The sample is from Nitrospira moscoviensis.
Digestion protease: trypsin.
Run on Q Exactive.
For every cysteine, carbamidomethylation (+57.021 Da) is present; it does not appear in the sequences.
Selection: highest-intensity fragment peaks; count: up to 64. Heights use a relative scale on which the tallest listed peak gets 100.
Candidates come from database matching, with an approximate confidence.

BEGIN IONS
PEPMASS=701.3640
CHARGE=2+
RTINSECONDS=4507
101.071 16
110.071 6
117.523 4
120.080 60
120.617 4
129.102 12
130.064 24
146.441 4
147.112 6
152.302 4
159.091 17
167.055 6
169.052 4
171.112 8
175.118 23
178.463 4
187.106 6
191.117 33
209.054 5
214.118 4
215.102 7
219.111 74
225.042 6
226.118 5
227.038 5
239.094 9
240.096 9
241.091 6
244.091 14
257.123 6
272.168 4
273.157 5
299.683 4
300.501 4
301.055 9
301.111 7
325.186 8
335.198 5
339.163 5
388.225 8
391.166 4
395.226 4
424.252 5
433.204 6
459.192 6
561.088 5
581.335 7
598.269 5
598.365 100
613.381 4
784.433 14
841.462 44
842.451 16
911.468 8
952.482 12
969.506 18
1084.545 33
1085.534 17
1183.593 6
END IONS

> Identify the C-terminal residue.
That is arginine (R).

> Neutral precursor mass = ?
Using (m/z − 1.00728) × 2, the mass is 1400.713 Da.

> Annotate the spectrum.
y5: 598.365
b2: 219.111
immonium F: 120.080
y7: 841.462
y9: 1084.545
a2: 191.117
y1: 175.118
y8: 969.506
immonium W: 159.091
immonium Q: 101.071
y6: 784.433
int DQ: 244.091
y8-NH3: 952.482
int PIN: 325.186
int AV: 171.112
y3: 388.225
int DQG: 301.111
int VD: 215.102
y5-NH3: 581.335
b4: 433.204
int VD-CO: 187.106
int PINV: 424.252
int NV: 214.118

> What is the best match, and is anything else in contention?
FAVDQGWPINVR
Confidence: almost certain

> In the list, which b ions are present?
b2 and b4.

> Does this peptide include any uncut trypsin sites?
None.

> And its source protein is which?
Putative Peptidase M20 (NITMOv2_4593, A0A0K2GJ51), residues 134 to 145.